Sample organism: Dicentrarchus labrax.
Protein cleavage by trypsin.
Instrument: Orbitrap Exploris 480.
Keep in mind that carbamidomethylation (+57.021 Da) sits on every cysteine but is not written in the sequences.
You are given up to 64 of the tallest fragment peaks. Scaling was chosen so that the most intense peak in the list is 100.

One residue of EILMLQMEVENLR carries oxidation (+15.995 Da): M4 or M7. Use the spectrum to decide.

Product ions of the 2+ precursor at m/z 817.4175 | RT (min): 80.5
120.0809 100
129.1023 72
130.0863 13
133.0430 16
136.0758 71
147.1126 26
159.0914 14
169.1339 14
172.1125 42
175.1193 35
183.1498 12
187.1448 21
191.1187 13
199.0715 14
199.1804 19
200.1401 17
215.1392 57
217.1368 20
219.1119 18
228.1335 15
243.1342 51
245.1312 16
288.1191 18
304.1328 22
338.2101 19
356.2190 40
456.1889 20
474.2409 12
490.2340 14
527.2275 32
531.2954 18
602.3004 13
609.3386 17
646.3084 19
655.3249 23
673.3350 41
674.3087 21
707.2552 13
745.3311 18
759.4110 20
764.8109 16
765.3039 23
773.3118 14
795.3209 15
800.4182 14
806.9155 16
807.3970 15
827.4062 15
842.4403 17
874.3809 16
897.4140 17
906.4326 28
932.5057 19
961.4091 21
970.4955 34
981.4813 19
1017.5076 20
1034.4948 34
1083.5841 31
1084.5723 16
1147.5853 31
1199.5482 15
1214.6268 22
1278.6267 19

The peptide is EILMLQM[Oxidation]EVENLR, with the modification on M7. Take y(7) at 906.4326, y(8) at 1034.4948 and y(9) at 1147.5853: this evidence fits M7 and not M4.

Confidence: firm, 99%
Peaks accounted for: 175.12 y(1), 215.14 a(2), 243.13 b(2), 338.21 b(3)-18, 356.22 b(3), 531.30 y(4), 759.41 y(6), 842.44 y(7)-64, 906.43 y(7), 970.50 y(8)-64, 1034.49 y(8), 1083.58 y(9)-64, 1147.59 y(9), 1214.63 y(10)-64, 1278.63 y(10)